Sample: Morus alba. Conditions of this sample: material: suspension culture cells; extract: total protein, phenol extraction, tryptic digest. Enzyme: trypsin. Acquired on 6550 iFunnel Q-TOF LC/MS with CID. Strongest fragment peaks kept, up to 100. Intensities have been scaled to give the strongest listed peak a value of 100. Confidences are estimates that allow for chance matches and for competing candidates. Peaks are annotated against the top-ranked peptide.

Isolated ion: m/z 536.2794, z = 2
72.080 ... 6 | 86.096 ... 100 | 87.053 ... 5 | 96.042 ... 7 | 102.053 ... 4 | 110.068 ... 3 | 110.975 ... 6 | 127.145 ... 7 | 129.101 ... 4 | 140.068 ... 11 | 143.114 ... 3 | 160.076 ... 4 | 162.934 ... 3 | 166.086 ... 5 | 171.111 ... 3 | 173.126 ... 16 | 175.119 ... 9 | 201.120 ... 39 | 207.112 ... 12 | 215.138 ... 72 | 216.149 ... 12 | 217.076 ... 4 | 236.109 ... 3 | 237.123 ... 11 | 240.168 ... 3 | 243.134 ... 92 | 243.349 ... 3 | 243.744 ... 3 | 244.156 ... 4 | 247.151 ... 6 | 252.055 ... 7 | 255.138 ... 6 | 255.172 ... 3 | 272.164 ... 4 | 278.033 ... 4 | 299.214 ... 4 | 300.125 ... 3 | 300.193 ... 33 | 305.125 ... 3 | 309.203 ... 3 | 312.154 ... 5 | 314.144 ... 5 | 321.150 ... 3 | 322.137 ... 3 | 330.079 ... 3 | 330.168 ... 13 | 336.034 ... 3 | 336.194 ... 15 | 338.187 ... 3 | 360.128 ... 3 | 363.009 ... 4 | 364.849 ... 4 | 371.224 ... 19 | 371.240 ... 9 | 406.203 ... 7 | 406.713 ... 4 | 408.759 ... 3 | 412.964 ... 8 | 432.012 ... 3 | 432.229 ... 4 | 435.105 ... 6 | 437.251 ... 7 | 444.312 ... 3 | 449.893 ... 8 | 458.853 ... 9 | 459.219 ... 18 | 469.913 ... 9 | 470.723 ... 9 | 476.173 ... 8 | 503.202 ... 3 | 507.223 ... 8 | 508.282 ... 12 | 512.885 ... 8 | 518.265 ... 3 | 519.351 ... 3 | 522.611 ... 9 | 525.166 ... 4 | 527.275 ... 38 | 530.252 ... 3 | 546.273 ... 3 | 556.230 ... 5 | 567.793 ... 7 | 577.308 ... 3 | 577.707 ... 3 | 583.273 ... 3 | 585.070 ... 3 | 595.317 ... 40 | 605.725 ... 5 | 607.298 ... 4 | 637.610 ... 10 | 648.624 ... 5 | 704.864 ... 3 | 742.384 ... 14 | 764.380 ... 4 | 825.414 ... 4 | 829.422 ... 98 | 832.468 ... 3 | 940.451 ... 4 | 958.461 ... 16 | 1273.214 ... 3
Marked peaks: 72.080 [V immonium], 86.096 [L/I immonium], 171.111 [int. AV], 175.119 [y1], 215.138 [a2], 243.134 [b2], 312.154 [b3-H2O], 321.150 [y2-NH3], 322.137 [int. SFS], 330.168 [b3], 338.187 [y2], 406.203 [y7-H2O 2+], 437.251 [y3], 459.219 [b4-H2O], 470.723 [y8-H2O 2+], 508.282 [y4], 527.275 [p-H2O 2+], 577.308 [y5-H2O], 595.317 [y5], 742.384 [y6], 829.422 [y7], 940.451 [y8-H2O], 958.461 [y8]
Possible identities:
* LESFSAVYR (0.99)
PTMs: none
Elemental formula: C49H74N12O15
Precursor mass error: +4.3 ppm
Matched intensity: 55%
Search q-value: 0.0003
From protein: 40S ribosomal protein S7 (L484_019950, W9R7J6)
Residues: 167-175
Precursor neutral mass: 1070.544 Da